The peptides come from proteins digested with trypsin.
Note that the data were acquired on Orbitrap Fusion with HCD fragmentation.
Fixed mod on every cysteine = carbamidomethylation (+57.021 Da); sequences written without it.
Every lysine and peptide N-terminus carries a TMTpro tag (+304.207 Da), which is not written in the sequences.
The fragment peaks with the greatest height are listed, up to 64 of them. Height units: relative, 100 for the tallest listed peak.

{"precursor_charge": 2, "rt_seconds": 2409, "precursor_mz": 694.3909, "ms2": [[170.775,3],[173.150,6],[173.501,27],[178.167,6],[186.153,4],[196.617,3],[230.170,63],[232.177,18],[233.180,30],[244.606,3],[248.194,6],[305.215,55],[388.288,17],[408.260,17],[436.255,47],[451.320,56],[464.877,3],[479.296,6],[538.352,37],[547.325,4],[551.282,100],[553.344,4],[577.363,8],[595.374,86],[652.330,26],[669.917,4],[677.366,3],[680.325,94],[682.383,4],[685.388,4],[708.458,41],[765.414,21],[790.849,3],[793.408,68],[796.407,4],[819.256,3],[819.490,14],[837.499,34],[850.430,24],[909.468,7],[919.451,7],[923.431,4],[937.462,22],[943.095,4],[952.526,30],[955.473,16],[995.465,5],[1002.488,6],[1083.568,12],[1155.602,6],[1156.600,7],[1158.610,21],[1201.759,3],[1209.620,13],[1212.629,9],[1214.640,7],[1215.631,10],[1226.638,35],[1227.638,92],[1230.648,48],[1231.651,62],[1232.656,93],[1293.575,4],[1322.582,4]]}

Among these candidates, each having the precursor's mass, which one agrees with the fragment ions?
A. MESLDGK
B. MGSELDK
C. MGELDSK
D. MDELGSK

MDELGSK, option D.

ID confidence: 99%
Annotation:
305.215: whole tag
408.260: a1
436.255: b1
451.320: y1
538.352: y2
551.282: b2
577.363: y3-H2O
595.374: y3
652.330: a3
680.325: b3
685.388: parent-H2O^2+
708.458: y4
765.414: a4
793.408: b4
819.490: y5-H2O
837.499: y5
850.430: b5
909.468: a6
919.451: b6-H2O
937.462: b6
952.526: y6